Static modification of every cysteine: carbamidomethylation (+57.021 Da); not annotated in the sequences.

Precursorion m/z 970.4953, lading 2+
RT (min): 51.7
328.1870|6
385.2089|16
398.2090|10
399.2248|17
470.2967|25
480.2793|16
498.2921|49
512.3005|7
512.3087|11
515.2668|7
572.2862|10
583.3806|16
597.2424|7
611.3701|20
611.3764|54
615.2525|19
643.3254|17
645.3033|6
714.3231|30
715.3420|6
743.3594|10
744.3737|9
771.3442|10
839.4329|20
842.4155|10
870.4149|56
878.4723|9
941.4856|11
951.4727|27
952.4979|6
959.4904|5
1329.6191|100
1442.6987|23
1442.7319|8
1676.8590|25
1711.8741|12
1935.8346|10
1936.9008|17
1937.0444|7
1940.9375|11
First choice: EVVGIIPEDYVEISSYK
Match probability: 90%
Next best: none
PTMs: none
Precursor error: -3.4 ppm
Precursor neutral mass: 1938.976 Da
Order not shown by the fragments: E1-V2, P7-D9, Y10-K17
Fragment annotation: y11 1329.6191; y12 1442.6987; y15 1711.8741; b3 328.1870; b4 385.2089; b5 498.2921; b6 611.3764; b9 952.4979; b5-H2O 480.2793; a5 470.2967; a6 583.3806

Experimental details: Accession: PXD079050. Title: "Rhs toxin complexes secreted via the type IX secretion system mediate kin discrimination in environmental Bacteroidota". Biological source: Chryseobacterium nematophagum. Experimental condition: material: culture supernatant (secreted proteins); time: overnight culture; extract: TCA precipitation. Proteins were proteolysed with trypsin. The spectra were recorded on timsTOF HT.